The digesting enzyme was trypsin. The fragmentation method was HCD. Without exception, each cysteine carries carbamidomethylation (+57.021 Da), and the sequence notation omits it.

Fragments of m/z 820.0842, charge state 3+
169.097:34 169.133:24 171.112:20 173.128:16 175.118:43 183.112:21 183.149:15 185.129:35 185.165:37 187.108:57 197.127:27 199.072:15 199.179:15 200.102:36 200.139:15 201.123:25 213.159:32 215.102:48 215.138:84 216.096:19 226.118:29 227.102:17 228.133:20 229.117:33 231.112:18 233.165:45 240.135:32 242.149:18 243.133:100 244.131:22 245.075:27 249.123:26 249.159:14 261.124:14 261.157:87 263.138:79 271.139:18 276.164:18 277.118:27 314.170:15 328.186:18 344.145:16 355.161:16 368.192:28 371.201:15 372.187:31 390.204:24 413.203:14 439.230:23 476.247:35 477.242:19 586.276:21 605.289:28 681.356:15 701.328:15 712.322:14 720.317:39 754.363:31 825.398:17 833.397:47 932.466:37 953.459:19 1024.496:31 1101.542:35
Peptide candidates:
#1 IEIDDPAAQAIEFLVIDESQNK (prob. 0.99)
Modified residues: none
Calculated monoisotopic mass: 2457.2275 Da
Mass error: +1.3 ppm
Backbone bonds with an ion: 12 of 21
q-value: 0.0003
Peak labels: [(215.14, "a2"), (240.14, "int. PAA"), (243.13, "b2"), (244.13, "y2-NH3"), (261.16, "y2"), (271.14, "int. AAQ"), (314.17, "int. AIE"), (328.19, "int. VID"), (344.15, "int. IDD"), (355.16, "int. DPAA"), (368.19, "int. PAAQ"), (372.19, "y3-NH3"), (390.20, "int. IEF"), (439.23, "int. PAAQA"), (476.25, "y4"), (586.28, "b5"), (605.29, "y5"), (720.32, "y6"), (754.36, "b7"), (825.40, "b8"), (833.40, "y7"), (932.47, "y8"), (953.46, "b9"), (1024.50, "b10")]